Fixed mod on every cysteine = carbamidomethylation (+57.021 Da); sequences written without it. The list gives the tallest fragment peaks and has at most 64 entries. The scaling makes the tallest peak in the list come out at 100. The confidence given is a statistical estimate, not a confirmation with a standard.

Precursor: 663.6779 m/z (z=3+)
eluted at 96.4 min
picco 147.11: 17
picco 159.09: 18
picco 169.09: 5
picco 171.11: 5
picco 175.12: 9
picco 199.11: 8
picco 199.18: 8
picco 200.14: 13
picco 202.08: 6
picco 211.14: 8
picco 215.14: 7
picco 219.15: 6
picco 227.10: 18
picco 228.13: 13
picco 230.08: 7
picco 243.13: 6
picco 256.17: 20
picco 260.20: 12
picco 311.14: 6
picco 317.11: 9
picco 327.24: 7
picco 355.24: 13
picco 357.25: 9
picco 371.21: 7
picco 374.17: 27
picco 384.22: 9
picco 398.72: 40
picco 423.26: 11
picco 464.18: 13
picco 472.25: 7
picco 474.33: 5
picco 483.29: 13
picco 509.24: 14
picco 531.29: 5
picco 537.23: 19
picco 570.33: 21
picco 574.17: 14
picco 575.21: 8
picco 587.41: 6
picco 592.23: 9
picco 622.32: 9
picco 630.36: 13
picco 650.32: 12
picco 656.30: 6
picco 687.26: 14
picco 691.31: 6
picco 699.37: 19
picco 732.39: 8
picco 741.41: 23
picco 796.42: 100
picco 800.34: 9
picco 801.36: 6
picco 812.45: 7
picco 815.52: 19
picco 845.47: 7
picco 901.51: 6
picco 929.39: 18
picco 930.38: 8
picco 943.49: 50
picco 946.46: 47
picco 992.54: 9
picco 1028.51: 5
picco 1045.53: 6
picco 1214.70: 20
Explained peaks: 147.11 y1 +K | 260.20 y2 +L | 423.26 y3 +Y | 570.33 y4 +F | 699.37 y5 +E | 796.42 y6 +P | 398.72 y6(2+) | 943.49 y7 +F | 472.25 y7(2+) | 256.17 b3 +VGV | 355.24 b4 +V | 483.29 b5 +Q | 630.36 b6 +F | 946.46 b9 +SND | 1045.53 b10 +V | 1028.51 b10-NH3 | 327.24 a4 | 199.11 internal PE-CO | 200.14 internal VQ-CO | 202.08 internal SN | 227.10 internal PE | 228.13 internal VQ | 230.08 internal ND | 311.14 internal FY | 317.11 internal SND | 374.17 internal FPE | 384.22 internal GVVQ | 464.18 internal FSND | 537.23 internal PEFY | 650.32 internal PEFYL
Suggested sequence: VGVVQFSNDVFPEFYLK at M+1
Confidence: 0.90
Mods: none; Theoretical neutral mass: 1987.0091 Da; Organism: Homo sapiens; Stretches of unproven order: V1-V3, S7-D9

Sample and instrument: Taxon: Homo sapiens. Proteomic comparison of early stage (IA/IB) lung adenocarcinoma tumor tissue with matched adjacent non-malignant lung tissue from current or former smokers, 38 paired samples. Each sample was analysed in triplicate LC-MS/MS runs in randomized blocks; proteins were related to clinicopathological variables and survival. Sample details: material: lung tissue; clinical group: adjacent non-malignant lung tissue; method: nanoLC-MS/MS, Q Exactive Plus, data-dependent, label-free. For digestion, trypsin was used. Fragmentation type: HCD.